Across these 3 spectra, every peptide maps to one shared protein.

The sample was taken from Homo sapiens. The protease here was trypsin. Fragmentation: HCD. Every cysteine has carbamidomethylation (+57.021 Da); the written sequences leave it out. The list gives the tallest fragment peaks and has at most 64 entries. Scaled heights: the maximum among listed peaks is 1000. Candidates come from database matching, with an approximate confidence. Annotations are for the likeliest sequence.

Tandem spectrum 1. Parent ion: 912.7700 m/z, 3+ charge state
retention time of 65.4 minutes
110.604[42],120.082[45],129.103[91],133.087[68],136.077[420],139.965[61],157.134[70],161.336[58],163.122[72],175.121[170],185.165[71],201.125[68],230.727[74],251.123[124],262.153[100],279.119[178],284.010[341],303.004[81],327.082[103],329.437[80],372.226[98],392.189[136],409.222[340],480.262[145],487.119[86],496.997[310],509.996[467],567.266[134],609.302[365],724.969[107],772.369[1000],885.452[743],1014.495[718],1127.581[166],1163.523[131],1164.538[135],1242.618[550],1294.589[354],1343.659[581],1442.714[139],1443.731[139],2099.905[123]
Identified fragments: y1 +R = 175.12; y2 +S = 262.15; y3 +F = 409.22; y4 +A = 480.26; y5 +E = 609.30; y6 +Y = 772.37; y7 +L = 885.45; y8 +E = 1014.50; y9 +L = 1127.58; y10 +D = 1242.62; y11 +T = 1343.66; y12 +V = 1442.71; b2 +MF = 279.12; b9 = 1163.52; b10 +M = 1294.59; b19++ = 1164.54; a2 = 251.12; internal-VT = 201.13; immonium F = 120.08; immonium Y = 136.08
Rank 1: MFMAYKDLYMVTDLELYEAFSR
Certainty: 99%
Close rivals: -

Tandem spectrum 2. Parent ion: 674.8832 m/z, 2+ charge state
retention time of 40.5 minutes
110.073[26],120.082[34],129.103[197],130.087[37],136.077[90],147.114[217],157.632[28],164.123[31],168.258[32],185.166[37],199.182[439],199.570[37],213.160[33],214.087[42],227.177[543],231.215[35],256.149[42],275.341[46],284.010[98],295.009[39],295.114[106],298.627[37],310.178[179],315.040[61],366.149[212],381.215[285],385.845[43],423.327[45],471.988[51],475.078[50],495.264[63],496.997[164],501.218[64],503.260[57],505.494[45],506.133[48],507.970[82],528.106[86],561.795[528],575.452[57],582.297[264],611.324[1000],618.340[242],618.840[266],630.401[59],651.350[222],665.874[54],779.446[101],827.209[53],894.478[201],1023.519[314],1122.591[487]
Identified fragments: y1 +K = 147.11; y3 +SF = 381.22; y4 +N = 495.26; y6 +GV = 651.35; y7 +K = 779.45; y8 +D = 894.48; y9 +Q(deam) = 1023.52; y10 +V = 1122.59; y10++ = 561.80; y11++ +L = 618.34; b2 +IL = 227.18; y1-H2O = 129.10; y1-NH3 = 130.09; y9-H2O++ = 503.26; a2 = 199.18; precursor-H2O++ = 665.87; internal-LV-CO = 185.17; internal-LV = 213.16; immonium F = 120.08; y11++ 13C = 618.84
Rank 1: ILVQ(deam)DKGVNSFK
Certainty: 99%
Close rivals: -

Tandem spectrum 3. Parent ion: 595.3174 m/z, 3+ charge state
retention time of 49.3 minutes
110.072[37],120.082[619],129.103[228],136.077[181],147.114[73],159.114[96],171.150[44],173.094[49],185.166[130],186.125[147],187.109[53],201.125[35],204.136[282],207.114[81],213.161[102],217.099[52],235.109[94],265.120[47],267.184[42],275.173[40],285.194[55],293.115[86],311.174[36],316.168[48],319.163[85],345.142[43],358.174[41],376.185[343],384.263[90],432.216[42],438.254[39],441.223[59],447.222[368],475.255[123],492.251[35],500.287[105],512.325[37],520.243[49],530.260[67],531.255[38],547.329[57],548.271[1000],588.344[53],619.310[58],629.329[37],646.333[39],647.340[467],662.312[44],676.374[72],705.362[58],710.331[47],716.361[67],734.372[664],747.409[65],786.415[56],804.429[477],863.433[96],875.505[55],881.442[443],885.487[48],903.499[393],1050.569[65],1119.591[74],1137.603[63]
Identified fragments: y1 +K = 147.11; y2 +G = 204.14; y3 +D = 319.16; y4 +G = 376.19; y5 +A = 447.22; y6 +T = 548.27; y7 +V = 647.34; y8 +S = 734.37; y9 +F = 881.44; y9++ = 441.22; y13++ = 619.31; b2 +GK = 186.13; b3 +V = 285.19; b4 +V = 384.26; b5 +Y = 547.33; b6 +E = 676.37; b7 +A = 747.41; b8 +G = 804.43; b9 +V = 903.50; b10 +F = 1050.57; b11 +S = 1137.60; y1-H2O = 129.10; y2-NH3 = 187.11; y4-H2O = 358.17; y6-H2O = 530.26; y7-H2O = 629.33; y8-H2O = 716.36; y9-H2O = 863.43; y9-H2O++ = 432.22; b3-H2O = 267.18; b8-H2O = 786.42; b9-H2O = 885.49; b11-H2O = 1119.59; a9 = 875.51; internal-TA = 173.09; internal-VT = 201.13; internal-FS-CO = 207.11; internal-FS-H2O = 217.10; internal-FS = 235.11; internal-YE-CO = 265.12; internal-YE = 293.12; internal-TAGD = 345.14; immonium F = 120.08; immonium Y = 136.08
Rank 1: GKVVYEAGVFSVTAGDGK
Certainty: 99%
Close rivals: -

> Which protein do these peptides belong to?
Dihydropyrimidinase (DPYS, Q14117).

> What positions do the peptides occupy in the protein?
ILVQDKGVNSFK (148-159), MFMAYKDLYMVTDLELYEAFSR (160-181), GKVVYEAGVFSVTAGDGK (444-461).

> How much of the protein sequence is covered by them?
Sequence coverage is 10% (52 of 519 residues).